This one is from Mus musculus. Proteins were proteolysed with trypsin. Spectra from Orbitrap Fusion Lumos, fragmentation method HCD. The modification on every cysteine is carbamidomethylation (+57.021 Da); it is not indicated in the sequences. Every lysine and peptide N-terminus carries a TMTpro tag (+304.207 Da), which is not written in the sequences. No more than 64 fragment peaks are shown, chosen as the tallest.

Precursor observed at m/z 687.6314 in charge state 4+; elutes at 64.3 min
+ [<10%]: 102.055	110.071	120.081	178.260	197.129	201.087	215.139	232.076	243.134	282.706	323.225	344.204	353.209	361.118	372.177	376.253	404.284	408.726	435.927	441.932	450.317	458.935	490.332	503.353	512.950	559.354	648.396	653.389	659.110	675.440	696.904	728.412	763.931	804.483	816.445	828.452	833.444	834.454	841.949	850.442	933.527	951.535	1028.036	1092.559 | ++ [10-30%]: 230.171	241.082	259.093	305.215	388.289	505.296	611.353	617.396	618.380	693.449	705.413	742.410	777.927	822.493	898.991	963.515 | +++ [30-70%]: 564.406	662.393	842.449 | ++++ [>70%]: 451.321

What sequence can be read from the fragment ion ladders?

Precursor at m/z 687.6314 and 4+, hence neutral mass 2746.496 Da.

y series read C-terminus first; origin at water plus a proton (19.018):
y1 451.321: +432.303 = K(+304.21)
y2 564.406: +113.085 = L/I
y3 693.449: +129.043 = E
y4 822.493: +129.044 = E
y5 951.535: +129.042 = E
Remaining mass between the last y ion and MH+: 1795.97 = a gap that this step does not resolve

b series read N-terminus first; origin at a proton (1.007):
b1 376.253: +375.246 = A with the terminal +304.21
b2 505.296: +129.043 = E
b3 618.380: +113.084 = L/I
b4 705.413: +87.033 = S
b5 834.454: +129.041 = E

Across the two ladders, b 834.454 to the complement of y 951.535: 962.52 = a gap that this step does not resolve

The steps fix AELSE[gap 962.52]EEELK, where a mass stands for residues that they leave open. L = Leu or Ile.

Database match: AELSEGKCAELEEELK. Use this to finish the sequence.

962.52 = GK[TMTpro]C[Carbamidomethyl]AEL (calculated 962.518)
The whole peptide comes to 2746.488 Da, against 2746.496 measured.

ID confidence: 0.99
Fragment matches: y1 (451.32), b10++ (842.45), y2 (564.41), b7++ (662.39), b3 (618.38), b2 (505.30), y3 (693.45), b9++ (777.93), y4 (822.49), b8++ (742.41), b4 (705.41), b11++ (898.99), b12++ (963.52), whole tag (305.22), int(EE-H2O) (241.08), int(EE) (259.09), immonium E (102.06), y5 (951.54), int(EL) (243.13), b5 (834.45), int(CAE) (361.12), b1 (376.25), b14++ (1092.56), int(EL-CO) (215.14), int(GK) (490.33), b13++ (1028.04), b7-H2O++ (653.39), b10-H2O++ (833.44), y4-H2O (804.48), int(CA) (232.08), y3-H2O (675.44), int(AE) (201.09), int(ELE) (372.18), y2++ (282.71), y5-H2O (933.53), b5-H2O (816.45)